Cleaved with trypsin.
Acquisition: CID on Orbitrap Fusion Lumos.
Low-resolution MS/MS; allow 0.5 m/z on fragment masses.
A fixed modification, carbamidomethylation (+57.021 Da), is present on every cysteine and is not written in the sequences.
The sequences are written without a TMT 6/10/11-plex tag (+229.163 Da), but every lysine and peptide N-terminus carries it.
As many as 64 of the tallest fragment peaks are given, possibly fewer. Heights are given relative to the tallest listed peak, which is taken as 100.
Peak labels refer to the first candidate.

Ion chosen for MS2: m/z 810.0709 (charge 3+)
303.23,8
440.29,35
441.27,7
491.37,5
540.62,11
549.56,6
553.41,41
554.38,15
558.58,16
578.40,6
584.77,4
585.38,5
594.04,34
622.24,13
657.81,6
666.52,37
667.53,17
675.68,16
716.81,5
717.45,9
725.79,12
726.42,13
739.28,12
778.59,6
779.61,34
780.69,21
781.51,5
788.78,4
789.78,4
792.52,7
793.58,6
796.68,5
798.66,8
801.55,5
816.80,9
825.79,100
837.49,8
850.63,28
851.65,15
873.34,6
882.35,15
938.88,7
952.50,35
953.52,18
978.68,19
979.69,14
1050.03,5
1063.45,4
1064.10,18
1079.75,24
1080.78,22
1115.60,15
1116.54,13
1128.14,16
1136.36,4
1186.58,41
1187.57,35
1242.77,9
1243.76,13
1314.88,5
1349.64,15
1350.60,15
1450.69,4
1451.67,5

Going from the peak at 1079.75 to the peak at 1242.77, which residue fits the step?
The residue matching the gap of 163.02 is tyrosine (Y), residue mass 163.06.

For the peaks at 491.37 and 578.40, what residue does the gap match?
The gap is 87.03, which matches serine (S), residue mass 87.03.

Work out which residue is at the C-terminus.
Arginine, R.

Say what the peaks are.
y2 +QR 303.23
y3 +H 440.29
y4 +L 553.41
y5 +L 666.52
y6 +L 779.61
y7 +A 850.63
y8 +Q 978.68
y9 +T 1079.75
y9++ 540.62
y10 +Y 1242.77
y10++ 622.24
y12++ +YA 739.28
y13++ +D 796.68
b3 +SSS 491.37
b4 +S 578.40
b7 +GSD 837.49
b8 +D 952.50
b9 +Y 1115.60
b10 +A 1186.58
b10++ 594.04
b11 +Y 1349.64
b12 +T 1450.69
b12++ 725.79
b14++ +QA 825.79
b15++ +L 882.35
b10-H2O++ 584.77
b12-H2O++ 716.81
b11++ or y18+++ 675.68
y3 13C 441.27
y4 13C 554.38
y5 13C 667.53
y6 13C 780.69
y7 13C 851.65
b8 13C 953.52
y8 13C 979.69
b9 13C 1116.54
b10 13C 1187.57
b11 13C 1350.60
b12 13C 1451.67

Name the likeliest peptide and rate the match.
SSSSGSDDYAYTQALLLHQR, probability 99%

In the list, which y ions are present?
y2, y3, y4, y5, y6, y7, y8, y9, y10, y12 and y13.